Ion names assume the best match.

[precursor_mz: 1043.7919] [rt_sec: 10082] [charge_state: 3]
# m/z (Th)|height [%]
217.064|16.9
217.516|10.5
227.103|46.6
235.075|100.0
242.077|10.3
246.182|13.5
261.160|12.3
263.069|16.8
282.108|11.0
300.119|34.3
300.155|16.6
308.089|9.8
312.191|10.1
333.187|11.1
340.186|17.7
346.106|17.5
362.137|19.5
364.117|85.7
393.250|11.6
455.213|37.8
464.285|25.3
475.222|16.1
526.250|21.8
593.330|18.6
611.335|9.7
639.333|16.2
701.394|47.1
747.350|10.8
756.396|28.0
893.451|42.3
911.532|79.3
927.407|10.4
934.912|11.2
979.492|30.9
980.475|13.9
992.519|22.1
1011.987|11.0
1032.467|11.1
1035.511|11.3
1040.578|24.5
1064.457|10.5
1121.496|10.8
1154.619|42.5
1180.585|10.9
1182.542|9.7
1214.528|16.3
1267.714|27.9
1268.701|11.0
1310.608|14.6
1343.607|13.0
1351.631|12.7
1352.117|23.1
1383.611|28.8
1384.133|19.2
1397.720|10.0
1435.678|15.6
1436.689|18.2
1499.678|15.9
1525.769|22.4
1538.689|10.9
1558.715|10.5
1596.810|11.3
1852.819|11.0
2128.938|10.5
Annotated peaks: 217.064 [b2-H2O]; 235.075 [b2]; 246.182 [y2]; 300.119 [b3-CH4SO]; 300.155 [int(IDA)]; 340.186 [int(PEI)]; 346.106 [b3-H2O]; 364.117 [b3]; 393.250 [y3]; 455.213 [int(PEID)]; 464.285 [y4]; 526.250 [int(PEIDA)]; 593.330 [y5]; 639.333 [int(PEIDAL)]; 756.396 [y6]; 893.451 [y7]; 992.519 [y8]; 1064.457 [y18++]; 1180.585 [y10]; 1351.631 [y24-CH4SO++]; 1383.611 [y24++]; 1538.689 [y13]; 1852.819 [y16]
Peptide: M[+15.9949]SEPEIDALM[+15.9949]QGQEDENGMVHYEAFVK
Confidence: 95%
Formula: C132H201N33O49S3; Calculated monoisotopic mass: 3128.3413 Da; Precursor error: +4.0 ppm; Matched intensity: 45%; Backbone bonds with an ion: 13 of 26; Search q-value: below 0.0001; Measured neutral mass: 3128.354 Da; Order not shown by the fragments: M1-S2, P4-L9, M10-Q11, G12-E14, D15-N17, G18-M19, V26-K27

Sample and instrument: The sample was prepared from Danio rerio. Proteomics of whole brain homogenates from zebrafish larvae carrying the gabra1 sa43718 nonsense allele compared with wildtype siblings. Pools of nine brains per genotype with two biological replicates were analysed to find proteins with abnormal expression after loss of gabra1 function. Recorded for this sample: material: whole brain homogenate. Digested with trypsin. Tandem mass spectra were obtained on Q Exactive.